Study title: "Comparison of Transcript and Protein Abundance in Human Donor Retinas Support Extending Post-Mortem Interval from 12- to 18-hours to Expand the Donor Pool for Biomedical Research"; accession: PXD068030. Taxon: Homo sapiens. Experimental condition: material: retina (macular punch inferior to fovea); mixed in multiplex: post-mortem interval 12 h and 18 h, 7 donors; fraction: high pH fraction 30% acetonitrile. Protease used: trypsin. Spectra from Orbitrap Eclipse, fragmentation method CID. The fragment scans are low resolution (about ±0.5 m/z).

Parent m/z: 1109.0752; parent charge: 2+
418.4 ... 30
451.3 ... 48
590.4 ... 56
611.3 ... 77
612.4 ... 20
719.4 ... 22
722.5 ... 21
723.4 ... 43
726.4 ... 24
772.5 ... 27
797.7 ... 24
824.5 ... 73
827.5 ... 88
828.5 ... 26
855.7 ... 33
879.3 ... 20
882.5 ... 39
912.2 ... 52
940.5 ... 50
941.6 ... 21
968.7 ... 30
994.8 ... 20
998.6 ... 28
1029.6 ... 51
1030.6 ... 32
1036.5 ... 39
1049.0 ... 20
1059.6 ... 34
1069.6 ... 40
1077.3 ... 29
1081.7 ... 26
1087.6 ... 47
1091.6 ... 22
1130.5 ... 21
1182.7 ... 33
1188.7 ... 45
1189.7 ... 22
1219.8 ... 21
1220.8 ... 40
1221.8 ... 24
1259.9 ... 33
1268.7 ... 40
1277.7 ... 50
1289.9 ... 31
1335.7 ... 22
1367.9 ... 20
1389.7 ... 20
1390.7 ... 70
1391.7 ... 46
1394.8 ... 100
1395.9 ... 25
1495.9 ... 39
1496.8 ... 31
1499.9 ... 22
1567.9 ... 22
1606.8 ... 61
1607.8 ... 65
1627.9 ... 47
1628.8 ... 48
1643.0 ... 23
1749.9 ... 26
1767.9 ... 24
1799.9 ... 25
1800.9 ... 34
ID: (tmtpro)-IGDEYFTFITDC(cam)K(tmtpro) [0.99]
Mods: a TMTpro tag on the N-terminus, carbamidomethylation on C12 and a TMTpro tag on K13; Mass error: +1.7 ppm; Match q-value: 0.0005; Organism: Homo sapiens; Measured neutral mass: 2216.136 Da; Stretches of unproven order: G2-D3
Peak labels: b1+ (418.4) | y1+ (451.3) | b3+ (590.4) | y2+ (611.3) | y2+ iso1 (612.4) | b4+ (719.4) | y3+ (726.4) | y4+ (827.5) | y4+ iso1 (828.5) | b5+ (882.5) | y5+ (940.5) | y5+ iso1 (941.6) | b6+ (1029.6) | b6+ iso1 (1030.6) | y6+ (1087.6) | b7+ (1130.5) | y7+ (1188.7) | y7+ iso1 (1189.7) | b8+ (1277.7) | y8+ (1335.7) | b9+ (1390.7) | b9+ iso1 (1391.7) | b11+ (1606.8) | b11+ iso1 (1607.8) | y10+ (1627.9) | y10+ iso1 (1628.8) | y12+ (1799.9)